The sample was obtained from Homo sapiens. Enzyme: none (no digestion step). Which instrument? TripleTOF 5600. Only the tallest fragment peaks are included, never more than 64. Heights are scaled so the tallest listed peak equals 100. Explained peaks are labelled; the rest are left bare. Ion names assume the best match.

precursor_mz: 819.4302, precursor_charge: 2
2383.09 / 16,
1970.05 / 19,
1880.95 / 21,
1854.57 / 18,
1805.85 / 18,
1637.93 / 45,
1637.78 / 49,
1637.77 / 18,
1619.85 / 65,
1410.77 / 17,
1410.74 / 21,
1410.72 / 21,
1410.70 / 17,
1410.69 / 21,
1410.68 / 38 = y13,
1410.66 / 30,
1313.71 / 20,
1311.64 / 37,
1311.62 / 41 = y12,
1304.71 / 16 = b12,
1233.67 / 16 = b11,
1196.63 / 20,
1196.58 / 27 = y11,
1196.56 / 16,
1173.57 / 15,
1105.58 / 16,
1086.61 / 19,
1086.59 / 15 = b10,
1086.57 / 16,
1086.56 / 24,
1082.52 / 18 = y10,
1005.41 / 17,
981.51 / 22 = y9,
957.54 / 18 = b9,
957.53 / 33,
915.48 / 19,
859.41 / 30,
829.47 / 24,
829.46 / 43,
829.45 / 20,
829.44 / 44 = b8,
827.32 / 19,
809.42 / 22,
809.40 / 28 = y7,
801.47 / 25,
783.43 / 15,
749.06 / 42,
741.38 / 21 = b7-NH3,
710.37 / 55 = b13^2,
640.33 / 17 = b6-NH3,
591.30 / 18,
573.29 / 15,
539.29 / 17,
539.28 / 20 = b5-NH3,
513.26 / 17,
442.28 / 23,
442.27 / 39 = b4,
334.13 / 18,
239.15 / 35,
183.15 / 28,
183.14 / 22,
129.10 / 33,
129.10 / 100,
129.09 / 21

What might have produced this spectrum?
KVVDNTTAKEFADSL
Conf.: near certain

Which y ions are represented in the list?
y7, y9, y10, y11, y12 and y13.

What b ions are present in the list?
b4, b8, b9, b10, b11, b12 and b13.

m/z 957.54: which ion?
For m/z 957.54, the assignment is b9: the first 9 residues (KVVDNTTAK), charge 1+.

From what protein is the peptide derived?
Ras-related protein Rab-1B (RAB1B, Q9H0U4), residues 129 to 143 (shared; other genes: 1).